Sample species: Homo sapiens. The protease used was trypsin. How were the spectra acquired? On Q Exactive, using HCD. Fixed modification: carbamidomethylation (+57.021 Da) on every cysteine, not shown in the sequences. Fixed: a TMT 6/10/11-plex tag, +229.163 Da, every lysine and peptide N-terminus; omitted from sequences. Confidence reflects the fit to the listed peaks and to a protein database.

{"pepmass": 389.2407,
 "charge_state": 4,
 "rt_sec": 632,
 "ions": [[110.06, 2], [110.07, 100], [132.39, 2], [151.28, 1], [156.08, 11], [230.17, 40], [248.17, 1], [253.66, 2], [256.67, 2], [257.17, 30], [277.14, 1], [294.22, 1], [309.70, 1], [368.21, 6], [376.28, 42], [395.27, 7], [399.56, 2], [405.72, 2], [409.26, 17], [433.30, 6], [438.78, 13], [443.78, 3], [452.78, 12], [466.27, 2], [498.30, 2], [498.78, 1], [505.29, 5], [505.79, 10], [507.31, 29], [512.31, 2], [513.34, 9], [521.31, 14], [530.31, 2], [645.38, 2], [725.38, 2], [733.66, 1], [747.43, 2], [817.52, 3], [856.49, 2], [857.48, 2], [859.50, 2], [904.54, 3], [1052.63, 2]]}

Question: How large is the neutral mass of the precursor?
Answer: That works out to 1552.934 Da: (m/z − 1.00728) × 4.

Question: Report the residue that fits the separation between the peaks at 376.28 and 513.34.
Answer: The difference is 137.06, which corresponds to histidine (H), residue mass 137.06.

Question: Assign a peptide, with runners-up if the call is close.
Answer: KTESHHK
ID confidence: almost certain, 99%

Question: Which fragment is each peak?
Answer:
y1: 376.28
y2: 513.34
y2²⁺: 257.17
b1²⁺: 294.22
b3: 817.52
b3²⁺: 409.26
b4: 904.54
b4²⁺: 452.78
b5²⁺: 521.31
b4-H2O²⁺: 443.78
b5-H2O²⁺: 512.31
imm(H): 110.07
whole tag: 230.17